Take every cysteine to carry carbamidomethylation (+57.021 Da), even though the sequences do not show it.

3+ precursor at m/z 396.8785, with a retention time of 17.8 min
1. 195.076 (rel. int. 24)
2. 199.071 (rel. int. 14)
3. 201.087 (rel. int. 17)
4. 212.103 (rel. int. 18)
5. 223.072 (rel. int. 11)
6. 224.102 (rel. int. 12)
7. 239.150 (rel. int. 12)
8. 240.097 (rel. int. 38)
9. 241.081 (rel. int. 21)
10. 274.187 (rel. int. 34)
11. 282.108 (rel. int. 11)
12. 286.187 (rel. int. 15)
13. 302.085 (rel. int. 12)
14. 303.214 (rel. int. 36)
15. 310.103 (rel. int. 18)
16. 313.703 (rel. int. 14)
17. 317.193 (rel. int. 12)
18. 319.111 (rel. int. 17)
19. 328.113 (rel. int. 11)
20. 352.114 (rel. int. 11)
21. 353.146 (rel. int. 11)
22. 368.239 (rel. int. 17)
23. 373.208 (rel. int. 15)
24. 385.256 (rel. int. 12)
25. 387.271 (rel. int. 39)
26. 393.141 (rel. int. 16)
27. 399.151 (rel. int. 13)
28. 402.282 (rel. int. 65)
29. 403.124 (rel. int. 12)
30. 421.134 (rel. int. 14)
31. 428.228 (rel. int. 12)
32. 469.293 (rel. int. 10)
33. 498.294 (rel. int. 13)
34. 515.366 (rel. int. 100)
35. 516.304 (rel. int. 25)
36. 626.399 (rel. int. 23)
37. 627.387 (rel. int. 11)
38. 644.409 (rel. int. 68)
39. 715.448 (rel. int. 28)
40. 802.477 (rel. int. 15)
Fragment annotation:
y2 +RK	303.21
y3 +V	402.28
y4 +L	515.37
y5 +E	644.41
y6 +A	715.45
y7 +S	802.48
y2-17	286.19
y3-17	385.26
y5-18	626.40
y5-17	627.39
y5-18^2	313.70
b2-18	240.10
b2-17	241.08
int AE	201.09
Peptide matches:
* EQESAELVRK (prob. 0.99)
Elemental formula: C49H85N15O19 | Monoisotopic mass: 1187.6146 Da | Precursor error: -0.8 ppm | Matched intensity: 53% | Organism: Leishmania mexicana | Observed mass: 1187.614 Da

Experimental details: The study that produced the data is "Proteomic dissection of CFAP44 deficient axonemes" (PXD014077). Species sampled: Leishmania mexicana MHOM/GT/2001/U1103. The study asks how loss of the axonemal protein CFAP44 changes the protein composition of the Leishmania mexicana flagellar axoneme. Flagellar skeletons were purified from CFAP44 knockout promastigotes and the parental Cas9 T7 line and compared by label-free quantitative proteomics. Recorded for this sample: strain: MHOM/GT/2001/U1103 Cas9 T7; material: flagellar skeletons (axonemes) of promastigotes; genotype: parental (Cas9 T7); extract: detergent- and salt-insoluble flagellar skeleton fraction. Protein cleavage by trypsin. For these measurements the instrument was Q Exactive and fragmentation was done by HCD.